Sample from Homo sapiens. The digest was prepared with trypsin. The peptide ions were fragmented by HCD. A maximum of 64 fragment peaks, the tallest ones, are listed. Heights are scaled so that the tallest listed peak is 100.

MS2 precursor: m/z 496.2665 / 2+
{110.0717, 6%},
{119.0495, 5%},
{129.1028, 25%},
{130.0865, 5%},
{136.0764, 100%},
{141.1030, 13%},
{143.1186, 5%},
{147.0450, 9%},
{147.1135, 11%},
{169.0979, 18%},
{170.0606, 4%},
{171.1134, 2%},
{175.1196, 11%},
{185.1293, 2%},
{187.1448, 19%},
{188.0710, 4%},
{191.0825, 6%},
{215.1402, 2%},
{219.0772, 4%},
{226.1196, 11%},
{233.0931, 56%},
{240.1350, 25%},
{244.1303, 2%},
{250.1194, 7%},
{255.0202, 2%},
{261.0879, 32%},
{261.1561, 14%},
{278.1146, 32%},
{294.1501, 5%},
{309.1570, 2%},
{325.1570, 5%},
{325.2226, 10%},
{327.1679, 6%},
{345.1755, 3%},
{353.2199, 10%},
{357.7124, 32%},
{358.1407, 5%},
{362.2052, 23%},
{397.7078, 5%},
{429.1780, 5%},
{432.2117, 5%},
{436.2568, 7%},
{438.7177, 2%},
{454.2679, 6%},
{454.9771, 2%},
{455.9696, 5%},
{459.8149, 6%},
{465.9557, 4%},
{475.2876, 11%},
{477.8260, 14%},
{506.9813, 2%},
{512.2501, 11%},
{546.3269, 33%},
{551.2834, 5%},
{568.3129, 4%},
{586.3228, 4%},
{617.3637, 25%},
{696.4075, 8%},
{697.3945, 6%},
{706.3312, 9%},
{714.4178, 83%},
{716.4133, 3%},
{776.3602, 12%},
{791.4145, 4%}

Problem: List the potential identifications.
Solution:
1) YNPAALTNK - almost certain, 99%

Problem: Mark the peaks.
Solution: y1-H2O+ = 129.1028 | y1-NH3+ = 130.0865 | Y immonium = 136.0764 | internal-PA-CO = 141.1030 | y1+ = 147.1135 | internal-PA = 169.0979 | internal-AL = 185.1293 | internal-LT-CO = 187.1448 | internal-LT = 215.1402 | internal-PAA = 240.1350 | y2-NH3+ = 244.1303 | a2+ = 250.1194 | b2-NH3+ = 261.0879 | y2+ = 261.1561 | b2+ = 278.1146 | y3-NH3+ = 345.1755 | internal-PAAL = 353.2199 | y7++ = 357.7124 | b3-NH3+ = 358.1407 | y3+ = 362.2052 | b4-NH3+ = 429.1780 | internal-PAALT = 454.2679 | y4+ = 475.2876 | y5+ = 546.3269 | internal-PAALTN = 568.3129 | y6+ = 617.3637 | y7-H2O+ = 696.4075 | y7-NH3+ = 697.3945 | y7+ = 714.4178

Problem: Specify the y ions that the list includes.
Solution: y1, y2, y3, y4, y5, y6 and y7.

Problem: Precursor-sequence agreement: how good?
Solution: m/z calculated: 496.2640. Resulting error: +5.0 ppm.

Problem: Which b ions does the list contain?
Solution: b2.

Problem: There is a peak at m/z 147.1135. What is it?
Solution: At m/z 147.1135 the ion is y1+, which denotes the last residue (K), charge 1+.